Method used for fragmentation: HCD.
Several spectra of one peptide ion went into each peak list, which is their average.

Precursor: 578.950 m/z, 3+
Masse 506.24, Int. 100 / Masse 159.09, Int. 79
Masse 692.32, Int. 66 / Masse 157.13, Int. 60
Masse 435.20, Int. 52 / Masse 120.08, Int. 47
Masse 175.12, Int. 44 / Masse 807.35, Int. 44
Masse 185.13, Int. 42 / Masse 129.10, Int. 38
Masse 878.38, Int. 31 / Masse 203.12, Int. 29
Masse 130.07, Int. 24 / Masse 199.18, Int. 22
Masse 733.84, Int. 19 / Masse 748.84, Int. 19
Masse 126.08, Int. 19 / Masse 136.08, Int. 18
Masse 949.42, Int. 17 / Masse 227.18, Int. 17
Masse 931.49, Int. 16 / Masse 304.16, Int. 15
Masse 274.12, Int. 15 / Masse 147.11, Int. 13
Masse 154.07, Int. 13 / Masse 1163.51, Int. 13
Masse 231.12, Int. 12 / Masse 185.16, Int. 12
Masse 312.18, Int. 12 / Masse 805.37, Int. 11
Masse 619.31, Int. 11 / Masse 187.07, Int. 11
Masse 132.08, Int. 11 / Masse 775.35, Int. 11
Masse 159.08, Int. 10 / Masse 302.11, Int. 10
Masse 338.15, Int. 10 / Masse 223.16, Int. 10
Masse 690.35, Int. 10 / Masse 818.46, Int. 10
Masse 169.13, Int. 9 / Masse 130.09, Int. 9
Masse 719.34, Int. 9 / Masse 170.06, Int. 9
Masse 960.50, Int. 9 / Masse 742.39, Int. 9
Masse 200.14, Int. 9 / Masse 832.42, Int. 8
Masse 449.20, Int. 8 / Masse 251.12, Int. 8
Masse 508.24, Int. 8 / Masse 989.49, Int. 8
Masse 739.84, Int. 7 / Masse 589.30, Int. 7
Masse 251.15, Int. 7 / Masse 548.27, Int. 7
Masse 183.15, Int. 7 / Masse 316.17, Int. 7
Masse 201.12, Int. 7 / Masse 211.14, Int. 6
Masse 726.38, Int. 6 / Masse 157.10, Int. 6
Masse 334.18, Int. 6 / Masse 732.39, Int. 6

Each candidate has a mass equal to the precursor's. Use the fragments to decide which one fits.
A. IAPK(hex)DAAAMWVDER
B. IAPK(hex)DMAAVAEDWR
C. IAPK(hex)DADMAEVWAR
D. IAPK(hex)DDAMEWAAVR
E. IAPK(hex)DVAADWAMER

IAPK(hex)DVAADWAMER, option E.

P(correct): 99%
Ions assigned: 175.12 [y1]; 304.16 [y2]; 435.20 [y3]; 506.24 [y4]; 692.32 [y5]; 807.35 [y6]; 878.38 [y7]; 949.42 [y8]; 1163.51 [y10]; 185.13 [b2]; 338.15 [y5-NH3++]; 157.13 [a2]; 159.08 [AD-CO internal]; 187.07 [AD internal]; 274.12 [DW-CO internal]; 302.11 [DW internal]; 159.09 [Imm-W]